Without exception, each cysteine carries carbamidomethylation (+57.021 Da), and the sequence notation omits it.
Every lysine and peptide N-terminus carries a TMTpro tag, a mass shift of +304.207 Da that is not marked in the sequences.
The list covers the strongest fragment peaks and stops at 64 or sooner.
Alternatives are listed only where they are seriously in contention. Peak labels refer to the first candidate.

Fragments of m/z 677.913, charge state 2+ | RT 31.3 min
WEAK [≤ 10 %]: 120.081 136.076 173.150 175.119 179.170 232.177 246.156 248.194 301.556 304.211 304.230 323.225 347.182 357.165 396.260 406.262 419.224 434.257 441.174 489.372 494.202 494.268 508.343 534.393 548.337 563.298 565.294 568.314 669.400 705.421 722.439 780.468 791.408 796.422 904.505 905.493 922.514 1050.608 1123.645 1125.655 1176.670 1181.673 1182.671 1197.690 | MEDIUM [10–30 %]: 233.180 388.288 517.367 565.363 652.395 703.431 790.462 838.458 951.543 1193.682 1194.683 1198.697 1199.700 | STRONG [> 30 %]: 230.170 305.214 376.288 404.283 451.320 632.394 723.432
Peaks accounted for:
m/z 305.214: intact tag
m/z 376.288: a1
m/z 404.283: b1
m/z 451.320: y1
m/z 489.372: a2
m/z 517.367: b2
m/z 548.337: y2-NH3
m/z 565.363: y2
m/z 632.394: b3
m/z 652.395: y3
m/z 669.400: prec-NH3++
m/z 703.431: b4
m/z 705.421: y4-H2O
m/z 723.432: y4
m/z 790.462: b5
m/z 838.458: y5
m/z 904.505: b6
m/z 951.543: y6
Proposed peptides:
  VLDASNK (confidence 99%)
Modifications: only the fixed ones; Explained intensity: 63%; From protein: Rho guanine nucleotide exchange factor 9 (Arhgef9, Q9QX73); Residues: 44-50; Neutral mass: 1353.811 Da

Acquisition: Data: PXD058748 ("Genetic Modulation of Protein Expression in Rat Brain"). Sample source (organism): Rattus norvegicus. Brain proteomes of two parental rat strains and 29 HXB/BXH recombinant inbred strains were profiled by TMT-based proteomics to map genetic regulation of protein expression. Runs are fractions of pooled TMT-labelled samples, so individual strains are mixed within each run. The sample: material: whole brain. Enzyme used for proteolysis: trypsin. Fragmentation by HCD; spectra measured on Orbitrap Fusion.